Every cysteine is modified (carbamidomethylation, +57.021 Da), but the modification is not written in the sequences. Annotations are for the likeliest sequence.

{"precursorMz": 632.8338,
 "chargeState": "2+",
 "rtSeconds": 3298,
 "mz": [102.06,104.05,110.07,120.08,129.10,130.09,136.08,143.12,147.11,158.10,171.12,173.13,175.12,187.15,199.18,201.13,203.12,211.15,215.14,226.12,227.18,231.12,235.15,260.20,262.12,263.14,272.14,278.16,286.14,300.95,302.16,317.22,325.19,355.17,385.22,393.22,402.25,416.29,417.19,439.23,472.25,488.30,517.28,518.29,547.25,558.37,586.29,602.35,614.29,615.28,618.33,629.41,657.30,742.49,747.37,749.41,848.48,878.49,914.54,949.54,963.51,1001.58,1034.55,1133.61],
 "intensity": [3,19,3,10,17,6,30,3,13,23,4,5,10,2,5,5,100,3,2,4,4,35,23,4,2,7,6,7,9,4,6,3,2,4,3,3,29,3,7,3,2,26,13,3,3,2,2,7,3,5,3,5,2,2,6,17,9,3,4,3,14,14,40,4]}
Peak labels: immonium M 104.05, immonium F 120.08, y1-H2O 129.10, y1-NH3 130.09, internal-VA-CO 143.12, y1 147.11, internal-VA 171.12, a2 203.12, internal-PI 211.15, b2 231.12, internal-FN 262.12, y2 278.16, internal-VAD 286.14, b3 302.16, internal-NPI 325.19, b4 417.19, y4 488.30, y6 749.41, y7 848.48, y8 963.51, y9 1034.55, y10 1133.61
Sequences that fit:
- MVADVFNPIMK | 99%
PTMs: none
Molecular formula: C57H93N13O15S2
Theoretical neutral mass: 1263.6356 Da
Cleavages seen: 8 of 10
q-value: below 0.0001
Measured neutral mass: 1263.653 Da
Stretches of unproven order: F6-N7, P8-I9

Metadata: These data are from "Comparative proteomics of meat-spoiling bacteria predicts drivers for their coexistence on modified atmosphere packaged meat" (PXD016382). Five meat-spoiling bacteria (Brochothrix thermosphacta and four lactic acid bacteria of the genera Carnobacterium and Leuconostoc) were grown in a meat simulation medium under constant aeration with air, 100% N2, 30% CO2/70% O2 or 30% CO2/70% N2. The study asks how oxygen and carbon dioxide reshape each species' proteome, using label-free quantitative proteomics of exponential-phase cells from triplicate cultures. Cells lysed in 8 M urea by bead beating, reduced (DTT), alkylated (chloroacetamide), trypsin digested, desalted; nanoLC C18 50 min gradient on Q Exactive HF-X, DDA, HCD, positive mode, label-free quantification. The sample: material: bacterial cells; medium: meat simulation medium; time: exponential growth phase. Digest: trypsin. MS/MS on Q Exactive HF-X, fragmentation by HCD.